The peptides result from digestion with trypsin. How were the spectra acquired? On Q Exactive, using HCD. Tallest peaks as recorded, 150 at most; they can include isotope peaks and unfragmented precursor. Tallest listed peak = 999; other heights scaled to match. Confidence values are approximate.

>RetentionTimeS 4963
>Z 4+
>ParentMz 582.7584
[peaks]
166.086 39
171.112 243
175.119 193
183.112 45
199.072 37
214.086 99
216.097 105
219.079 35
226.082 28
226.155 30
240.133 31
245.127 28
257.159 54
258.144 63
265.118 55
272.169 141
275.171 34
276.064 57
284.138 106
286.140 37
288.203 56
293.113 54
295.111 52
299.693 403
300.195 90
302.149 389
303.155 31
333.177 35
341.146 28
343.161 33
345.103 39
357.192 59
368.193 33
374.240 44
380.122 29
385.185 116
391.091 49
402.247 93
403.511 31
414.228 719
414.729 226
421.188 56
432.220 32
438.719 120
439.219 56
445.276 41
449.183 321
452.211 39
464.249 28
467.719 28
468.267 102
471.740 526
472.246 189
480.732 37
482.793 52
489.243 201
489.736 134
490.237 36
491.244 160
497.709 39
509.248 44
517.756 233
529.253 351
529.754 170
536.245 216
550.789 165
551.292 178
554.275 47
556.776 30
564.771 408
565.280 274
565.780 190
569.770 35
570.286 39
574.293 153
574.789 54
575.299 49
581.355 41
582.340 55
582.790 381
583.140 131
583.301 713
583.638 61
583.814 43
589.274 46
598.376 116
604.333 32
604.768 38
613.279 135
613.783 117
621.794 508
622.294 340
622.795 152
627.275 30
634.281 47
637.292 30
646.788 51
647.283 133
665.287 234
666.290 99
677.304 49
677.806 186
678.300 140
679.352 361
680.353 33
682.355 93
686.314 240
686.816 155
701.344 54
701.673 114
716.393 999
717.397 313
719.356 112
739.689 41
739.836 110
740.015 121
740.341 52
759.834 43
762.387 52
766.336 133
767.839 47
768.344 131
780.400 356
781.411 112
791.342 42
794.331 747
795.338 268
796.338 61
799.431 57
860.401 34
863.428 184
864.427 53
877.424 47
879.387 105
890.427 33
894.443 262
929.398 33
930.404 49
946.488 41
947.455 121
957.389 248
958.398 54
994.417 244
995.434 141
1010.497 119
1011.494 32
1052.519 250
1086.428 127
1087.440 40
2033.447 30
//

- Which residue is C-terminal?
  R, that is, arginine.

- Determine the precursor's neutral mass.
  Take the m/z, subtract 1.00728, multiply what remains by 4, and you get 2327.004 Da.

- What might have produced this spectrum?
  RYTDEEYENADDGGDIGRPR - high

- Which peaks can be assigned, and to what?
  794.331 is b6 | 414.228 is y8^2 | 471.740 is y9^2 | 621.794 is y12^2 | 564.771 is y11^2 | 299.693 is y5^2 | 529.253 is y10^2 | 622.294 is y12^2 iso1 | 795.338 is b6 iso1 | 957.389 is b7 | 686.314 is y13^2 | 665.287 is b5 | 414.729 is y8^2 iso1 | 536.245 is b4 | 175.119 is y1 | 472.246 is y9^2 iso1 | 677.806 is y13-NH3^2 | 529.754 is y10^2 iso1 | 686.816 is y13^2 iso1 | 622.795 is y12^2 iso2 | 272.169 is y2 | 613.279 is y12-NH3^2 | 766.336 is a6 | 647.283 is b5-H2O | 1086.428 is b8 | 613.783 is y12-NH3^2 iso1 | 598.376 is y5 | 468.267 is y4-NH3 | 666.290 is b5 iso1 | 300.195 is y5^2 iso1 | 796.338 is b6 iso2 | 958.398 is b7 iso1 | 677.304 is y13-H2O^2 | 767.839 is y14^2 | 1087.440 is b8 iso1 | 345.103 is internal DDGG | 286.140 is internal GDI | 343.161 is internal GGDI | 929.398 is a7 | 637.292 is a5
Likely co-fragmented peptide: GPFM[Oxidation]PSSAVQK [z=2] - 275.171 is y2 | 302.149 is b3 | 374.240 is y3 | 445.276 is y4 | 449.183 is b4 | 716.393 is y7 | 791.342 is b8 | 863.428 is y8 | 1010.497 is y9